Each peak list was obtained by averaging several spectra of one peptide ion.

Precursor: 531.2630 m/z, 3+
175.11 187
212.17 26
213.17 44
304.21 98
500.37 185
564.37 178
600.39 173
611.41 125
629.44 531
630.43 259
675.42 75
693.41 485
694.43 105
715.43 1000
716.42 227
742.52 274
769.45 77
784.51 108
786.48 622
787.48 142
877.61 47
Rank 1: RETVNDAIEM(ox)LER
How sure: 99%
Alternatives: none
Mods: oxidation on M10; Chemical formula: C64H110N20O25S; Matched intensity: 69%; Bond coverage: 7 of 12; Order not fixed by the main ion series: R1-N5, M10-L11
Explained peaks: {"715.43": "b6", "786.48": "b7", "693.41": "y5", "716.42": "b6 13C", "175.11": "y1", "564.37": "y4", "600.39": "b5", "787.48": "b7 13C", "694.43": "y5 13C", "304.21": "y2", "769.45": "b7-NH3", "675.42": "y5-H2O", "877.61": "y7"}

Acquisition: Sampled organism(s): Zea mays. Dissociation method: HCD. Fragment m/z values are accurate only to about 0.5.